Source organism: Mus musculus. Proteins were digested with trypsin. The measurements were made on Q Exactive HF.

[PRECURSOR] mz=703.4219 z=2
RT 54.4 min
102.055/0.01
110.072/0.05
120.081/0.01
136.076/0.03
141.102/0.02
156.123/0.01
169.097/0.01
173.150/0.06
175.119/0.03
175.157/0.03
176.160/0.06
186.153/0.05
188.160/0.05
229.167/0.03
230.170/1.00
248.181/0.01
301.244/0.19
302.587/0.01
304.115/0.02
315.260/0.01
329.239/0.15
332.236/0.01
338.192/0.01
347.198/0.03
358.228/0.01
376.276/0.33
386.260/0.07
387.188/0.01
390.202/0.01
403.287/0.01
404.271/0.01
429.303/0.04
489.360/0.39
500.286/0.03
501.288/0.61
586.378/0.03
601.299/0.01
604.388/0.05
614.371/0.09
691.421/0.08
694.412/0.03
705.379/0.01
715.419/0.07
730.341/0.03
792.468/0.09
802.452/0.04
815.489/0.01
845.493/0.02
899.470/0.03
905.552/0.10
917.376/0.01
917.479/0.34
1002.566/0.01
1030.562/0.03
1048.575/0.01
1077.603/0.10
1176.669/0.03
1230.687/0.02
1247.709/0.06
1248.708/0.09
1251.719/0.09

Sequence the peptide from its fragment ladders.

A precursor at m/z 703.4219 with charge 2+ means a neutral mass of 1404.829 Da.

The y-ion series, read from the C-terminus, with a start of 19.018 (water plus a proton):
y1 376.276: +357.258 = K(+229.16)
y2 489.360: +113.084 = L/I
y3 604.388: +115.028 = D
y4 691.421: +87.033 = S
y5 792.468: +101.047 = T
y6 905.552: +113.084 = L/I
y8 1077.603: +172.051 = tentatively D + G, order unknown
From the end of the y ladder to the whole peptide (MH+): 328.23 = V with the terminal +229.16

In the b series, reading runs from the N-terminus and begins at a proton (1.007):
b1 329.239: +328.232 = V with the terminal +229.16
b2 386.260: +57.021 = G
b3 501.288: +115.028 = D
b4 614.371: +113.083 = L/I
b5 715.419: +101.048 = T
b6 802.452: +87.033 = S
b7 917.479: +115.027 = D
b8 1030.562: +113.083 = L/I
Interval from the last b ion to the full peptide (MH+ less H2O): 357.26 = K(+229.16)

The matching sequence is (tmt)-VGDITSDIK(tmt), which has a calculated mass of 1404.823 Da. The ladders do not distinguish L from I.

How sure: near certain
Peak labels: tag ion 230.170 | a1 301.244 | TSD internal 304.115 | b1 329.239 | y1 376.276 | b2 386.260 | GDIT internal 387.188 | y2 489.360 | b3 501.288 | y3-18 586.378 | y3 604.388 | b4 614.371 | y4 691.421 | p-18^2+ 694.412 | b5 715.419 | y5 792.468 | b6 802.452 | b7-18 899.470 | y6 905.552 | b7 917.479 | y7-18 1002.566 | b8 1030.562 | y8 1077.603